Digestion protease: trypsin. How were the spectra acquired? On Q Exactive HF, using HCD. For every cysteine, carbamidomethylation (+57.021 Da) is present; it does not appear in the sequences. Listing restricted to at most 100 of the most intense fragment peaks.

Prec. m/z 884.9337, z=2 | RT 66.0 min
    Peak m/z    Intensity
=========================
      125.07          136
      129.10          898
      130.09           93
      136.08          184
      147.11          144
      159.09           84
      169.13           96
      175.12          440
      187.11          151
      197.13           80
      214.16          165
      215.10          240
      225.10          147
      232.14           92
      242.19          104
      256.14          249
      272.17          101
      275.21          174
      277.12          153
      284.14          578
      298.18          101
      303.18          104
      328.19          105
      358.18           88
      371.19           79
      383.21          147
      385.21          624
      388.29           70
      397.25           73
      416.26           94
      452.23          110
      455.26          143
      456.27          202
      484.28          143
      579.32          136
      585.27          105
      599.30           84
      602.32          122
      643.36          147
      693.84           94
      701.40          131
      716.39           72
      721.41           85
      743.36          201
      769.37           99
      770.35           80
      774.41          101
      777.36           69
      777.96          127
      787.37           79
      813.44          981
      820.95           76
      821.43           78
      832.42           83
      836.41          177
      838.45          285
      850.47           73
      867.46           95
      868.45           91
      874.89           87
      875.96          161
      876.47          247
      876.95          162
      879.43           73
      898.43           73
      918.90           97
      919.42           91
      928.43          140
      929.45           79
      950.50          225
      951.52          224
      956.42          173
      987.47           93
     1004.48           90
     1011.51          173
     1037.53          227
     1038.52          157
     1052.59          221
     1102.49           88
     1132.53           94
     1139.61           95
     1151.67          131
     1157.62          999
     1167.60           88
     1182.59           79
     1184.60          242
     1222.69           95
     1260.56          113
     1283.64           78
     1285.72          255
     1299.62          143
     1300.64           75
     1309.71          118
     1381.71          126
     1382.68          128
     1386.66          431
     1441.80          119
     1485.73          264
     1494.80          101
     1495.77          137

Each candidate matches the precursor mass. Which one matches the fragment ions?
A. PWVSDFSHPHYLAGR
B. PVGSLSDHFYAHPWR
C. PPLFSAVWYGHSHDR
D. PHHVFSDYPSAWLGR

A, sequence PWVSDFSHPHYLAGR.

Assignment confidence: almost certain, 99%
Assignments: 813.44 [y7], 284.14 [b2], 175.12 [y1], 1386.66 [y12], 1485.73 [y13], 256.14 [a2], 1184.60 [y10], 1037.53 [y9], 950.50 [y8], 743.36 [y13²⁺], 136.08 [imm Y], 836.41 [y14²⁺], 956.42 [b8], 383.21 [b3], 1299.62 [y11], 928.43 [a8], 579.32 [y5], 452.23 [b4-H2O], 585.27 [b5], 303.18 [y3], 769.37 [b13²⁺], 416.26 [y4], 693.84 [y12²⁺], 232.14 [y2], 159.09 [imm W], 716.39 [y6]